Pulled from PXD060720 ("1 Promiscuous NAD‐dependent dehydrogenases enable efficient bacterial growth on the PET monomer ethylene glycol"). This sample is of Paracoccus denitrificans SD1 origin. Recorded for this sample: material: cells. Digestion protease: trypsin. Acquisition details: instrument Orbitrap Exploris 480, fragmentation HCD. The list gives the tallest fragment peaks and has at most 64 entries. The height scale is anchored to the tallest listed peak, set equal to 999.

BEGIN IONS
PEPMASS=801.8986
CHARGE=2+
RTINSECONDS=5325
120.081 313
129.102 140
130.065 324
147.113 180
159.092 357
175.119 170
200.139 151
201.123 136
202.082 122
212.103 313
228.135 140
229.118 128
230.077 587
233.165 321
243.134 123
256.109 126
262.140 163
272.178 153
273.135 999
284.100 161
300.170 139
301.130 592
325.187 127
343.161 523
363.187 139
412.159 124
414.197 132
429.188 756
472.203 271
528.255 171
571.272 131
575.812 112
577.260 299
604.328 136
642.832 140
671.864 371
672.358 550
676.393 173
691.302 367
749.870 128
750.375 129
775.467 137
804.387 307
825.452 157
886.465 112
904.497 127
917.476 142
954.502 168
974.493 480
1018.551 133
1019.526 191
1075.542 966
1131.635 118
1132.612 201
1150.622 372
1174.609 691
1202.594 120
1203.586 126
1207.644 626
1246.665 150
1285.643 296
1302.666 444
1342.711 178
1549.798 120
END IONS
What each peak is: 273.135 = a2+ | 1075.542 = y9+ | 429.188 = b3+ | 1174.609 = y10+ | 301.130 = b2+ | 974.493 = y8+ | 1302.666 = y11+ | 691.302 = y5+ | 159.092 = immonium W | 804.387 = y6+ | 577.260 = y4+ | 1285.643 = y11-NH3+ | 147.113 = y1+ | 528.255 = b4+ | 262.140 = y2+ | 284.100 = b2-NH3+ | 200.139 = QV-CO internal | 917.476 = y7+ | 642.832 = y11-H2O++ | 228.135 = QV internal | 129.102 = y1-H2O+ | 201.123 = VT internal | 412.159 = b3-NH3+
Leading candidate: NWQVTGLLNWEDK, 99%
Modifications: none
Calculated mass: 1601.7838 Da
Precursor mass error: -0.7 ppm
Explained intensity: 48%
Cleavages seen: 10 of 12
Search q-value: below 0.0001
Protein match: Na+/solute symporter (Pden_4552, A1BAS1)
Organism: Paracoccus denitrificans
Measured neutral mass: 1601.783 Da
Residues the ladder does not order: N1-W2, W10-E11